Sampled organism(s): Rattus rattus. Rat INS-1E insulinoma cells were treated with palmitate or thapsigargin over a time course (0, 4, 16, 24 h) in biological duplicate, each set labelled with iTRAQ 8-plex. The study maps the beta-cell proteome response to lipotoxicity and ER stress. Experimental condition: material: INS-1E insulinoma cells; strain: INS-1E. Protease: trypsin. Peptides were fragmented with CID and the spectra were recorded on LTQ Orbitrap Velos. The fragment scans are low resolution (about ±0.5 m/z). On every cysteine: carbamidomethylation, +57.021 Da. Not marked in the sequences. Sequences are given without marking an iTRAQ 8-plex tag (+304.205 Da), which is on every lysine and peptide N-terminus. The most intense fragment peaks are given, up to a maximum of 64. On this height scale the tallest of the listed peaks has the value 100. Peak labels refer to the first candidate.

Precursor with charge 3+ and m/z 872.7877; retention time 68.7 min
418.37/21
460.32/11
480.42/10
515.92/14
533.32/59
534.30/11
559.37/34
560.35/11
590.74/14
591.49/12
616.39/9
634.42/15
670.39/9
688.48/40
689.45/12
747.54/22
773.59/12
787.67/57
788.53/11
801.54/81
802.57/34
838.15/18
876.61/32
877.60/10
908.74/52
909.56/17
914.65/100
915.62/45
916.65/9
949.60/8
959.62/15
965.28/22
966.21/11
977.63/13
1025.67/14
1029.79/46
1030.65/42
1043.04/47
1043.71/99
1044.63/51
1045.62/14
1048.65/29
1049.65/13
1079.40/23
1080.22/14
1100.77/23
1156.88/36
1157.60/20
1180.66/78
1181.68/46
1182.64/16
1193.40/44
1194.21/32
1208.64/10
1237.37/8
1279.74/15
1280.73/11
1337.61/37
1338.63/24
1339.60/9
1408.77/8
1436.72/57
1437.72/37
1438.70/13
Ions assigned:
  460.32 y4
  559.37 y5
  688.48 y6
  801.54 y7
  914.65 y8
  1043.71 y9
  1180.66 y10
  590.74 y10 2+
  1279.74 y11
  1408.77 y12
  418.37 b1
  533.32 b2
  634.42 b3
  747.54 b4
  876.61 b5
  977.63 b6
  1048.65 b7
  1208.64 b8
  1337.61 b9
  1436.72 b10
  787.67 b11 2+
  908.74 b13 2+
  965.28 b14 2+
  1029.79 b15 2+
  1079.40 b16 2+
  1193.40 b18 2+
  670.39 y6-H2O
  1025.67 y9-H2O
  616.39 b3-H2O
  959.62 b6-H2O
  949.60 a6
  534.30 b2 13C
  560.35 y5 13C
  689.45 y6 13C
  802.57 y7 13C
  877.60 b5 13C
  915.62 y8 13C
  1044.63 y9 13C
  1049.65 b7 13C
  1181.68 y10 13C
  1280.73 y11 13C
  1338.63 b9 13C
  1437.72 b10 13C
Putative peptide: LDTLETACEVHEILEVLDGR, confident, 99%
Elemental formula: C105[13C]7H186N29[15N]O39S
Calculated monoisotopic mass: 2615.3419 Da
Mass error: -0.3 ppm
Intensity explained: 78%
Cleavages seen: 17 of 19
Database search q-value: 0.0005
Source protein: Coiled-coil and C2 domain-containing protein 1A (Cc2d1a, Q66HA5)
Protein positions: 749-768
Precursor neutral mass: 2615.341 Da